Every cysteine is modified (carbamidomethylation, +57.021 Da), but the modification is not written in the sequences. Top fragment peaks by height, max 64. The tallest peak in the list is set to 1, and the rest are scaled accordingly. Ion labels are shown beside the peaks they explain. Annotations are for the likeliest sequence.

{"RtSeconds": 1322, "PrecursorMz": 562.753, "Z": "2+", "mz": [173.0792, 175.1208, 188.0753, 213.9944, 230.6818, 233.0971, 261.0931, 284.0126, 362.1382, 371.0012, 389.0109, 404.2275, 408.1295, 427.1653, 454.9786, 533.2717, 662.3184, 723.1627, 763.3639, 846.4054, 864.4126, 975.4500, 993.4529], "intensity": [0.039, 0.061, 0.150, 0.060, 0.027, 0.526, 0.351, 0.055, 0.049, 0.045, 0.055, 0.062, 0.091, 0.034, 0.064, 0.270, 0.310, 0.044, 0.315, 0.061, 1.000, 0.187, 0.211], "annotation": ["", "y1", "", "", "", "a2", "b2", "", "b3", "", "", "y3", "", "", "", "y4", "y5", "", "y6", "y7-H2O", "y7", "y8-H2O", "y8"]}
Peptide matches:
1. METTEEQTR (0.99)
Formula: C43H73N13O20S | Calculated monoisotopic mass: 1123.4816 Da | Source protein: N-terminal EF-hand calcium-binding protein 1 (NECAB1, Q8N987) | Observed mass: 1123.491 Da | Order not shown by the fragments: Q7-T8

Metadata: The specimen is from Homo sapiens. Which fragmentation method? HCD.